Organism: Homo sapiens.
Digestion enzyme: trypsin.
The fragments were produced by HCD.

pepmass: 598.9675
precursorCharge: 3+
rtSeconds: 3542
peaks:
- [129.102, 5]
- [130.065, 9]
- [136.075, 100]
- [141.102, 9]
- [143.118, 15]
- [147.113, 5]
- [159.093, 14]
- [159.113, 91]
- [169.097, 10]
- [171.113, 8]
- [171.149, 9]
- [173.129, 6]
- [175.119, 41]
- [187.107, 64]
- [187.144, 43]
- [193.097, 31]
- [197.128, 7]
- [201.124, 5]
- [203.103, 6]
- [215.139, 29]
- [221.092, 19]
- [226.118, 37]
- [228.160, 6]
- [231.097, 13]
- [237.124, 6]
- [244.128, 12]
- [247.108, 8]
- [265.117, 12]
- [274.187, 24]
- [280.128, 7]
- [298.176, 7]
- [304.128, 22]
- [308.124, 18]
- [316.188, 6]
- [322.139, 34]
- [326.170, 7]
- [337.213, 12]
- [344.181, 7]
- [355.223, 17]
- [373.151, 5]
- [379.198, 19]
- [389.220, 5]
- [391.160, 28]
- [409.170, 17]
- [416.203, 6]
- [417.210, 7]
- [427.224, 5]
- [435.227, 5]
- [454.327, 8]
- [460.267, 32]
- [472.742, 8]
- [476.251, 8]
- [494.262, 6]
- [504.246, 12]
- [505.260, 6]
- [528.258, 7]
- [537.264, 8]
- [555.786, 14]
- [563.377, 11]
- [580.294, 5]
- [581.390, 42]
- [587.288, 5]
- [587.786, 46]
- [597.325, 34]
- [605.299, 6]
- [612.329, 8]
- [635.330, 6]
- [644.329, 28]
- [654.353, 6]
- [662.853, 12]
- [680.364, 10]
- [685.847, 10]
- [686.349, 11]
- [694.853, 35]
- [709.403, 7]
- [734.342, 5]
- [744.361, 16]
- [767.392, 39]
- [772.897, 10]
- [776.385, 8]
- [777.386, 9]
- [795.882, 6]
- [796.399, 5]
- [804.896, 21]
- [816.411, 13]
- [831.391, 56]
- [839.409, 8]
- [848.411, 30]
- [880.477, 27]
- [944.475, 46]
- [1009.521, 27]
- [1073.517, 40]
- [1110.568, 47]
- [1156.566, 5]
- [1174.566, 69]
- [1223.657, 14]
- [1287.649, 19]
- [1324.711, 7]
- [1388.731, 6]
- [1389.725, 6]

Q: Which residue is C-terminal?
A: R, arginine.

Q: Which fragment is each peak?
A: {"Imm-Y": 136.08, "Imm-W": 159.09, "a2": 159.11, "b2-18": 169.10, "LS-28 internal": 173.13, "y1": 175.12, "b2": 187.11, "TL-28 internal": 187.14, "GY-28 internal": 193.10, "TL-18 internal": 197.13, "LS internal": 201.12, "TE-28 internal": 203.10, "TL internal": 215.14, "GY internal": 221.09, "b3-18": 226.12, "TE internal": 231.10, "YT-28 internal": 237.12, "b3": 244.13, "YT-18 internal": 247.11, "YT internal": 265.12, "y2": 274.19, "TLT-18 internal": 298.18, "GYT-18 internal": 304.13, "SGY internal": 308.12, "TLT internal": 316.19, "GYT internal": 322.14, "LTE-18 internal": 326.17, "LTE internal": 344.18, "SGYT internal": 409.17, "y6^2": 416.20, "y3": 460.27, "y7^2": 472.74, "y8-64^2": 505.26, "y8-18^2": 528.26, "y8^2": 537.26, "y9-64^2": 555.79, "y4-17": 580.29, "y9^2": 587.79, "y4": 597.33, "y10-64^2": 612.33, "y10^2": 644.33, "y11-64^2": 662.85, "y5-64": 680.36, "y11-18^2": 685.85, "y11-18^2 M+1": 686.35, "y11^2": 694.85, "y5": 744.36, "y6-64": 767.39, "y13-64^2": 772.90, "y12^2": 776.39, "y13-18^2": 795.88, "y13^2": 804.90, "y14-64^2": 816.41, "y6": 831.39, "y14-18^2": 839.41, "y14^2": 848.41, "y7-64": 880.48, "y7": 944.48, "y8-64": 1009.52, "y8": 1073.52, "y9-64": 1110.57, "y9-18": 1156.57, "y9": 1174.57, "y10-64": 1223.66, "y10": 1287.65}

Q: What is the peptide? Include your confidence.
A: VSGYTLTELSM[Oxidation]HWVR (firm, 99%)

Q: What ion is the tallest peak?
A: m/z 136.075 is due to Imm-Y, that is, the immonium ion of tyrosine.

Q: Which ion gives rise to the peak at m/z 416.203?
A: That peak, m/z 416.203, is y6^2: the last 6 residues (SMHWVR), charge 2+.